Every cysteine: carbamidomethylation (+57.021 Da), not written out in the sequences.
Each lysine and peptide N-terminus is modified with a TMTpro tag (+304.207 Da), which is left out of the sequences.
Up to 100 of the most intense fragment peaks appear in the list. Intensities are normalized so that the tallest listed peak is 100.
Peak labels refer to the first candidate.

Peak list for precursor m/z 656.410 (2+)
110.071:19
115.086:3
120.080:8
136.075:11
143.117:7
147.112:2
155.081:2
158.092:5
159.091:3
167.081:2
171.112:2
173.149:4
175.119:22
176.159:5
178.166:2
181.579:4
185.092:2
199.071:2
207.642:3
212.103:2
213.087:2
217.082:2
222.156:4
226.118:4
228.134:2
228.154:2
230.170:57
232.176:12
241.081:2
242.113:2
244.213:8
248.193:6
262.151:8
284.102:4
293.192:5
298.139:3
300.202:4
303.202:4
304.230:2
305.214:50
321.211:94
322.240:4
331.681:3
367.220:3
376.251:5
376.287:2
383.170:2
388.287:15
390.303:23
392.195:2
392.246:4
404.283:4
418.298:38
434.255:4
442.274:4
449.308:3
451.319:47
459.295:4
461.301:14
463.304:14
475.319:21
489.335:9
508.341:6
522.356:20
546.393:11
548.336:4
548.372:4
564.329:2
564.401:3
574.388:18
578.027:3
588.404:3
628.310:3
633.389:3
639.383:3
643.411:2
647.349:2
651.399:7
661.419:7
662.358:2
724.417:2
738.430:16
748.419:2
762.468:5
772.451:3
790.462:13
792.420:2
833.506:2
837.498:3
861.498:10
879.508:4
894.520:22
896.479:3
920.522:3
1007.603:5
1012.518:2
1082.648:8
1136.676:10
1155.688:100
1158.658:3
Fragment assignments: 305.214 (tag ion) | 390.303 (a1+) | 418.298 (b1+) | 451.319 (y1+) | 475.319 (b2+) | 522.356 (y2+) | 546.393 (a3+) | 574.388 (b3+) | 633.389 (y3-H2O+) | 643.411 (b4-H2O+) | 651.399 (y3+) | 661.419 (b4+) | 738.430 (y4+) | 762.468 (a5+) | 772.451 (b5-H2O+) | 790.462 (b5+) | 833.506 (a6+) | 837.498 (y5+) | 861.498 (b6+) | 894.520 (y6+)
Sequence: IGVSEAK (leaning) / IGSVEAK (doubtful)

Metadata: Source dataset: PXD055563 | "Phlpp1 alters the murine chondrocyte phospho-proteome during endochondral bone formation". Organism(s): Mus musculus. Experimental condition: material: chondrocytes; extract: total protein (unenriched); fraction: 09. For digestion, trypsin was used. Data acquired on Orbitrap Fusion Lumos.